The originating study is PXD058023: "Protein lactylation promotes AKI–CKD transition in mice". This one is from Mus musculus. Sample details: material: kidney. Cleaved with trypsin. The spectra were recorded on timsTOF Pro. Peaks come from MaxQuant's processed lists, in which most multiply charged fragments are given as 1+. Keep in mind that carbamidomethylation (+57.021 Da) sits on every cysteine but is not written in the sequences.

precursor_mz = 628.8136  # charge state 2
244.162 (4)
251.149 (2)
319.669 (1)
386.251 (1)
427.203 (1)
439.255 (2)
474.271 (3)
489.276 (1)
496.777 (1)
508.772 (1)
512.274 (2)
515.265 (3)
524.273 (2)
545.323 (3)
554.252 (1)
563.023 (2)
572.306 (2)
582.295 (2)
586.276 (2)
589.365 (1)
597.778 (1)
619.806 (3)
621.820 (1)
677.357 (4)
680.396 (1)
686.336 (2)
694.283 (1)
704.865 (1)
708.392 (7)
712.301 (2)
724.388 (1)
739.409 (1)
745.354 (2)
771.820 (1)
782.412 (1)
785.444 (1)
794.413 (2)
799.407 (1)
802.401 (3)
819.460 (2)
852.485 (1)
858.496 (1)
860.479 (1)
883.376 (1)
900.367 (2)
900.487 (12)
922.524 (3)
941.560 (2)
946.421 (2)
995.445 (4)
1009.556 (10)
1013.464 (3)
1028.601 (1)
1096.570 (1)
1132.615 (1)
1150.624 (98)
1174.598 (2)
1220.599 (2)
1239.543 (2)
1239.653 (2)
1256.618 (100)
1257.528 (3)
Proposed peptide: CSSK[+86.0368]YSTIPK
Conf.: uncertain
Neutral mass: 1255.613 Da
Peak annotations:
244.162 y2
496.777 y8-NH3²⁺
545.323 y5
619.806 precursor-H2O²⁺
694.283 b5-H2O
708.392 y6
712.301 b5
900.367 b7
922.524 y7
995.445 b8-H2O
1009.556 y8
1013.464 b8
1096.570 y9
1256.618 precursor